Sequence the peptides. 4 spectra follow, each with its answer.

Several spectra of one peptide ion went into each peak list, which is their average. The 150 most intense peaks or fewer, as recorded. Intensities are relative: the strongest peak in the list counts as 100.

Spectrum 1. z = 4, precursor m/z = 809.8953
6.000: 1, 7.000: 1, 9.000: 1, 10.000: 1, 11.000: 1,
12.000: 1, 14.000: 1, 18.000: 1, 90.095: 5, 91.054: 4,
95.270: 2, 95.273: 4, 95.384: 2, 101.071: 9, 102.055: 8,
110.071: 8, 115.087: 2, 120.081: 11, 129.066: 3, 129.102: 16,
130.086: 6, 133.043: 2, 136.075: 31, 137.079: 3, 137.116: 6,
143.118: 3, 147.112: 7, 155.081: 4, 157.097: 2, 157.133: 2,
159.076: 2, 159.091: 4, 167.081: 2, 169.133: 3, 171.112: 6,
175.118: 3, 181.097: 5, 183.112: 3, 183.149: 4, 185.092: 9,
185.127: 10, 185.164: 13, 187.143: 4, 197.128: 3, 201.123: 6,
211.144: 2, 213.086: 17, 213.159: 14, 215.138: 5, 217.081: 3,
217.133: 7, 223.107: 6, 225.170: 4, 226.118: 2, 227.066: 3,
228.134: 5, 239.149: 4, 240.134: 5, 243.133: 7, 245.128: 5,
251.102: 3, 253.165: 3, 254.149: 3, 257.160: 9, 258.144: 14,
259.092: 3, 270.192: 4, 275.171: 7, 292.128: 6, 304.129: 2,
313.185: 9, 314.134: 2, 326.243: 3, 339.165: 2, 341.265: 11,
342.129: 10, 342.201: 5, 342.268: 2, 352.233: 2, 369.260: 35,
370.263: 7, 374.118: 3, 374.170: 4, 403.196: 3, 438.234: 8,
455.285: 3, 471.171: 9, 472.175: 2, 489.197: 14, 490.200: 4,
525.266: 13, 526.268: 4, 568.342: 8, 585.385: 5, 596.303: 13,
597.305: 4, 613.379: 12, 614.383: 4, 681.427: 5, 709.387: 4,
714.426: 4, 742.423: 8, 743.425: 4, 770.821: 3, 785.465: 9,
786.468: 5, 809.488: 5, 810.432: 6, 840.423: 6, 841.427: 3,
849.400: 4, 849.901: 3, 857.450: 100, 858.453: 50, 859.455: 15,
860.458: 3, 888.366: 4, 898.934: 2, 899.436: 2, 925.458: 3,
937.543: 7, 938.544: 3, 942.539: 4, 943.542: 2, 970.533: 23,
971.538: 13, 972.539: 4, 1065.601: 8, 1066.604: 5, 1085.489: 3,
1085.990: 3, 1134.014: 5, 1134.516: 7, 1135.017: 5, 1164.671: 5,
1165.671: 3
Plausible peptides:
1. RLVPFEDLPDEEVGSRELDDDTLASYQK | 99%
Modified residues: none
Matched peaks:
* 147.11 = y_1
* 275.17 = y_2
* 438.23 = y_3
* 525.27 = y_4
* 596.30 = y_5
* 709.39 = y_6
* 925.46 = y_8
* 849.40 = y_15(2+)
* 898.93 = y_16(2+)
* 1085.49 = y_19(2+)
* 1134.01 = y_20(2+)
* 270.19 = b_2
* 369.26 = b_3
* 613.38 = b_5
* 742.42 = b_6
* 857.45 = b_7
* 970.53 = b_8
* 129.10 = y_1-H2O
* 130.09 = y_1-NH3
* 257.16 = y_2-H2O
* 258.14 = y_2-NH3
* 253.17 = b_2-NH3
* 352.23 = b_3-NH3
* 840.42 = b_7-NH3
* 341.27 = a_3
* 585.39 = a_5
* 714.43 = a_6
* 942.54 = a_8
* 157.10 = VG internal
* 157.13 = LA-CO internal
* 159.08 = AS internal
* 169.13 = VP-CO internal
* 183.15 = LP-CO internal
* 185.09 = PD-CO internal
* 185.13 = LA internal
* 185.16 = LV-CO internal
* 187.14 = TL-CO internal
* 197.13 = VP internal
* 211.14 = LP internal
* 213.09 = PD internal
* 213.16 = LV internal
* 215.14 = TL internal
* 217.08 = DT internal
* 217.13 = PF-CO internal
* 223.11 = SY-CO internal
* 243.13 = EL internal
* 245.13 = PF internal
* 251.10 = SY internal
* 259.09 = EE internal
* 292.13 = YQ internal
* 342.13 = PDE internal
* 374.12 = DEE internal
* 374.17 = PFE internal
* 471.17 = PDEE internal
* 489.20 = PFED internal
* 101.07 = imm. Q
* 102.06 = imm. E
* 120.08 = imm. F
* 136.08 = imm. Y
* 137.08 = imm. Y iso1
* 342.27 = a_3 iso1
* 370.26 = b_3 iso1
* 472.18 = PDEE internal iso1
* 490.20 = PFED internal iso1
* 526.27 = y_4 iso1
* 597.31 = y_5 iso1
* 614.38 = b_5 iso1
* 743.43 = b_6 iso1
* 841.43 = b_7-NH3 iso1
* 849.90 = y_15(2+) iso1
* 858.45 = b_7 iso1
* 859.46 = b_7 iso2
* 860.46 = b_7 iso3
* 899.44 = y_16(2+) iso1
* 943.54 = a_8 iso1
* 971.54 = b_8 iso1
* 972.54 = b_8 iso2
* 1085.99 = y_19(2+) iso1
* 1134.52 = y_20(2+) iso1
* 1135.02 = y_20(2+) iso2

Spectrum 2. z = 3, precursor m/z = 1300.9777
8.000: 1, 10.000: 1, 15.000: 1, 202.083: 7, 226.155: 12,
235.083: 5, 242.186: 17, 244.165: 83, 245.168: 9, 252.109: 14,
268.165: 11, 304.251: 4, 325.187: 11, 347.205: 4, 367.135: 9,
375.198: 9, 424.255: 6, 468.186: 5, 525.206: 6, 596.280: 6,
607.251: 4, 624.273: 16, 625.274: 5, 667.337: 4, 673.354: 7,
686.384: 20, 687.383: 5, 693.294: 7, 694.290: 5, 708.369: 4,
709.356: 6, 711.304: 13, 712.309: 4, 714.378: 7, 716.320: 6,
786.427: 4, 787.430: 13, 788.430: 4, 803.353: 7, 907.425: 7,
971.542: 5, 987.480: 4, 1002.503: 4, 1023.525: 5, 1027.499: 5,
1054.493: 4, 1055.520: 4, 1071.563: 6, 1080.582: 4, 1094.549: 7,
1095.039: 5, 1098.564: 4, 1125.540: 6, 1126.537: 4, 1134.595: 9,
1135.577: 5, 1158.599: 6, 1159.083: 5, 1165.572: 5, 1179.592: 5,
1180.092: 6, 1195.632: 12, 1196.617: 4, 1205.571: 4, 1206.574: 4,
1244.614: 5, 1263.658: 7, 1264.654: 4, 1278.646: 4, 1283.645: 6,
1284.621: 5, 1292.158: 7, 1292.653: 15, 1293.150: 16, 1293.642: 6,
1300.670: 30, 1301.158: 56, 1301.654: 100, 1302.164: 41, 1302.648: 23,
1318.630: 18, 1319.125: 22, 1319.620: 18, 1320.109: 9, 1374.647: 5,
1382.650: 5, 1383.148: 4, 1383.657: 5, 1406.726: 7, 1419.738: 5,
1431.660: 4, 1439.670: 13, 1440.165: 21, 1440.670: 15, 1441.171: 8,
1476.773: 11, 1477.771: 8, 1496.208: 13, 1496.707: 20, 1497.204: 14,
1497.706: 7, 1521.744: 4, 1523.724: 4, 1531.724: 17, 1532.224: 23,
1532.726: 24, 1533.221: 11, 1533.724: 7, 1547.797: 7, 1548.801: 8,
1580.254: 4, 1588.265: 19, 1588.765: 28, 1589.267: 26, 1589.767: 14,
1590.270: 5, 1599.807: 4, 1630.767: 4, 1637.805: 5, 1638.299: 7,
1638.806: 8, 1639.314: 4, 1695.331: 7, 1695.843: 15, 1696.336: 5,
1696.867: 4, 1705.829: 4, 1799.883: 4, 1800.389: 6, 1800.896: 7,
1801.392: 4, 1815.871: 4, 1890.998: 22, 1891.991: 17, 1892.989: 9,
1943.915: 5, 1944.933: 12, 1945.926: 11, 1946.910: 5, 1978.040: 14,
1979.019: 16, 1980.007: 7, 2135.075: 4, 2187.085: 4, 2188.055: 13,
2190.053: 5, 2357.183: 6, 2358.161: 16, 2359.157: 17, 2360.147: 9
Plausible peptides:
1. SNTPLNVLALNQPENIENRVNIC(+57.02)YFALSPEDEAR | 90%
Modified residues: carbamidomethylation on C23
Matched peaks:
* 375.20 = y_3
* 716.32 = y_6
* 803.35 = y_7
* 987.48 = y_9
* 1027.50 = y_17(2+)
* 1205.57 = y_20(2+)
* 1318.63 = y_22(2+)
* 1382.65 = y_23(2+)
* 1439.67 = y_24(2+)
* 1496.21 = y_25(2+)
* 1531.72 = y_26(2+)
* 1588.27 = y_27(2+)
* 1637.81 = y_28(2+)
* 1799.88 = y_31(2+)
* 202.08 = b_2
* 708.37 = b_7-H2O
* 709.36 = b_7-NH3
* 1944.93 = b_18-NH3
* 325.19 = PLN internal
* 424.26 = PLNV internal
* 1319.13 = y_22(2+) iso1
* 1319.62 = y_22(2+) iso2
* 1320.11 = y_22(2+) iso3
* 1383.15 = y_23(2+) iso1
* 1383.66 = y_23(2+) iso2
* 1440.17 = y_24(2+) iso1
* 1440.67 = y_24(2+) iso2
* 1441.17 = y_24(2+) iso3
* 1496.71 = y_25(2+) iso1
* 1497.20 = y_25(2+) iso2
* 1497.71 = y_25(2+) iso3
* 1532.22 = y_26(2+) iso1
* 1532.73 = y_26(2+) iso2
* 1533.22 = y_26(2+) iso3
* 1588.77 = y_27(2+) iso1
* 1589.27 = y_27(2+) iso2
* 1589.77 = y_27(2+) iso3
* 1638.30 = y_28(2+) iso1
* 1638.81 = y_28(2+) iso2
* 1639.31 = y_28(2+) iso3
* 1800.39 = y_31(2+) iso1
* 1800.90 = y_31(2+) iso2
* 1801.39 = y_31(2+) iso3
* 1945.93 = b_18-NH3 iso1
* 1946.91 = b_18-NH3 iso2

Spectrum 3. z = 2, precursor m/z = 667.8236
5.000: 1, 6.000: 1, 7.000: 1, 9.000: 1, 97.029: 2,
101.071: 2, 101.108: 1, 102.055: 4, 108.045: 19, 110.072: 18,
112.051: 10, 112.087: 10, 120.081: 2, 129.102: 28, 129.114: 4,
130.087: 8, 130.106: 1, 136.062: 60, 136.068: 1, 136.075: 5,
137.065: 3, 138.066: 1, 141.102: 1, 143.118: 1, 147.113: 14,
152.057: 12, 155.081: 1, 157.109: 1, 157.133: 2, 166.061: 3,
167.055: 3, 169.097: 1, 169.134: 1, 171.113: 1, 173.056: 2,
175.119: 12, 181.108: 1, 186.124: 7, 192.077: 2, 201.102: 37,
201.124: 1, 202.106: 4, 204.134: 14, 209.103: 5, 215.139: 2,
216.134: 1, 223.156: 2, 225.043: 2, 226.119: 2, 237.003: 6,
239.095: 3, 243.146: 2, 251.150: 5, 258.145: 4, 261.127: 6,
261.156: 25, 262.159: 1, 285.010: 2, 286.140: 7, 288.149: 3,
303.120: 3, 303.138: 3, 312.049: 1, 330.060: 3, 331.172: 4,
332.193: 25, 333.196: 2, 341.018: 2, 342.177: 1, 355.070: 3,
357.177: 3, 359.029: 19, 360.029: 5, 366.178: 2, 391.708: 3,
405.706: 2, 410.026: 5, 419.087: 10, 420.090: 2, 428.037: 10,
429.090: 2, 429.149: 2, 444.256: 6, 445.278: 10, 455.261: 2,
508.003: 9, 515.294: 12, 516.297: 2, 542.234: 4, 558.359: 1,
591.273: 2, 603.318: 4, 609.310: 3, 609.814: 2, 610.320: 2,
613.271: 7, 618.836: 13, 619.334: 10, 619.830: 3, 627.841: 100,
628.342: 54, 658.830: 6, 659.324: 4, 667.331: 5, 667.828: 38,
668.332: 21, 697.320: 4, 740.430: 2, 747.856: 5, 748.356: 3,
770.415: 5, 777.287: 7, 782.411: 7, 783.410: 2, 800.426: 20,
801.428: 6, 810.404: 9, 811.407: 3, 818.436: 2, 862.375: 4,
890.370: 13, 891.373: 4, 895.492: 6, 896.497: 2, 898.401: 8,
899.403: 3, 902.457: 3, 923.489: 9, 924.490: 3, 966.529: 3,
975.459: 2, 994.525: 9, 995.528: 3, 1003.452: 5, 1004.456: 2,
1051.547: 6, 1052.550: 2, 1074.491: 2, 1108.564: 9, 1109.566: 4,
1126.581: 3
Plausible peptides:
1. RM(+15.99)GH(+79.97)AGAIIAGGK | 99%
Modified residues: oxidation on M2 and phosphorylation on H4
Matched peaks:
* 147.11 = y_1
* 204.13 = y_2
* 261.16 = y_3
* 332.19 = y_4
* 445.28 = y_5
* 558.36 = y_6
* 777.29 = b_7
* 890.37 = b_8
* 1003.45 = b_9
* 1074.49 = b_10
* 129.10 = y_1-H2O
* 130.09 = y_1-NH3
* 186.12 = y_2-H2O
* 243.15 = y_3-H2O
* 740.43 = y_9-NH3
* 129.11 = a_1
* 862.38 = a_8
* 975.46 = a_9
* 618.84 = precursor-H3PO4(2+)
* 667.83 = precursor(2+)
* 101.11 = imm. K
* 110.07 = imm. H
* 112.09 = imm. R-NH3
* 130.11 = y_1-H2O iso1
* 262.16 = y_3 iso1
* 333.20 = y_4 iso1
* 619.33 = precursor-H3PO4(2+) iso1
* 619.83 = precursor-H3PO4(2+) iso2
* 668.33 = precursor(2+) iso1
* 891.37 = b_8 iso1
* 1004.46 = b_9 iso1

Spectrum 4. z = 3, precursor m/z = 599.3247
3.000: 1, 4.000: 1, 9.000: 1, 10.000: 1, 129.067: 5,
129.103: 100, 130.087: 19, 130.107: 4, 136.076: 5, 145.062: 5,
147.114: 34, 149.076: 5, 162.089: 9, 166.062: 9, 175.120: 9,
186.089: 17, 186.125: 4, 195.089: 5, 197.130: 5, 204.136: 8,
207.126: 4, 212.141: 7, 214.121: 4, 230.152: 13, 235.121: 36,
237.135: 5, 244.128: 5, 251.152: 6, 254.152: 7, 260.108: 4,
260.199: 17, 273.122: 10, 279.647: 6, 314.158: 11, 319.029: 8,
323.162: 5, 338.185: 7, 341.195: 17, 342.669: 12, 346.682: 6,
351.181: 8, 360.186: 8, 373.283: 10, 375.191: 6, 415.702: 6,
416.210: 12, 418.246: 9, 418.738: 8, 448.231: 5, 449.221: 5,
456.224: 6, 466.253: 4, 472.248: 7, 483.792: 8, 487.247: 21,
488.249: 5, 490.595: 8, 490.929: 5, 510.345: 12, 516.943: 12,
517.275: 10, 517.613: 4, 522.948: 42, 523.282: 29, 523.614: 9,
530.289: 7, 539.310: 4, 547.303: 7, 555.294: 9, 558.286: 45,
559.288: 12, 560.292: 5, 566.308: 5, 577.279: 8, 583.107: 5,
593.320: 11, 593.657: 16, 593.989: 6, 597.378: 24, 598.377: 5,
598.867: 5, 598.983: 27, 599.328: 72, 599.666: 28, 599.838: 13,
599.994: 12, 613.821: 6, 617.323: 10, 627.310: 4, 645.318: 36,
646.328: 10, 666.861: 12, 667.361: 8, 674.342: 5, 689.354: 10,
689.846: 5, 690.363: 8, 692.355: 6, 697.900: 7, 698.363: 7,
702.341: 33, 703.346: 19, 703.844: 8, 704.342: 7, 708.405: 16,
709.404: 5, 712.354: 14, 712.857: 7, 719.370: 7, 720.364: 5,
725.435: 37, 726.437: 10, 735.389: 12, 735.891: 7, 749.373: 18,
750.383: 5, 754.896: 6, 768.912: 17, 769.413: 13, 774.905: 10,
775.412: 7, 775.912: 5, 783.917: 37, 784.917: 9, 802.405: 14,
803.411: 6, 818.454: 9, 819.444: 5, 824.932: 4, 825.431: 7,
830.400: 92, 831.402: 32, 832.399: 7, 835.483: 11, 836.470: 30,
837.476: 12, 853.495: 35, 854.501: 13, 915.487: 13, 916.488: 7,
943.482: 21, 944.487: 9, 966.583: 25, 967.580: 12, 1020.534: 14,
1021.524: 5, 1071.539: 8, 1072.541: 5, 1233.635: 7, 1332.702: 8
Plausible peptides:
1. RMQAASGQLQQSHLLK | 99%
Modified residues: none
Matched peaks:
* 147.11 = y_1
* 260.20 = y_2
* 373.28 = y_3
* 510.35 = y_4
* 597.38 = y_5
* 725.44 = y_6
* 853.50 = y_7
* 966.58 = y_8
* 483.79 = y_8(2+)
* 547.30 = y_15(3+)
* 416.21 = b_3
* 487.25 = b_4
* 244.13 = b_4(2+)
* 558.29 = b_5
* 279.65 = b_5(2+)
* 645.32 = b_6
* 323.16 = b_6(2+)
* 702.34 = b_7
* 830.40 = b_8
* 415.70 = b_8(2+)
* 943.48 = b_9
* 472.25 = b_9(2+)
* 1071.54 = b_10
* 712.35 = b_13(2+)
* 825.43 = b_15(2+)
* 129.10 = y_1-H2O
* 130.09 = y_1-NH3
* 708.41 = y_6-NH3
* 835.48 = y_7-H2O
* 836.47 = y_7-NH3
* 418.25 = y_7-H2O(2+)
* 418.74 = y_7-NH3(2+)
* 539.31 = y_9-NH3(2+)
* 235.12 = b_4-H2O(2+)
* 627.31 = b_6-H2O
* 314.16 = b_6-H2O(2+)
* 342.67 = b_7-H2O(2+)
* 530.29 = a_5
* 617.32 = a_6
* 674.34 = a_7
* 802.41 = a_8
* 915.49 = a_9
* 593.32 = precursor-H2O(3+)
* 593.66 = precursor-NH3(3+)
* 599.33 = precursor(3+)
* 145.06 = SG internal
* 186.09 = GQ internal
* 251.15 = HL internal
* 260.11 = MQ internal
* 273.12 = SGQ internal
* 338.19 = SHL internal
* 130.11 = y_1-H2O iso1
* 488.25 = b_4 iso1
* 559.29 = b_5 iso1
* 560.29 = b_5 iso2
* 593.99 = precursor-NH3(3+) iso1
* 598.38 = y_5 iso1
* 599.67 = precursor(3+) iso1
* 599.99 = precursor(3+) iso2
* 646.33 = b_6 iso1
* 703.35 = b_7 iso1
* 704.34 = b_7 iso2
* 709.40 = y_6-NH3 iso1
* 712.86 = b_13(2+) iso1
* 726.44 = y_6 iso1
* 803.41 = a_8 iso1
* 831.40 = b_8 iso1
* 832.40 = b_8 iso2
* 837.48 = y_7-NH3 iso1
* 854.50 = y_7 iso1
* 916.49 = a_9 iso1
* 944.49 = b_9 iso1
* 967.58 = y_8 iso1
* 1072.54 = b_10 iso1

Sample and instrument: The origin of the sample is Escherichia coli. Fragmentation was done with HCD.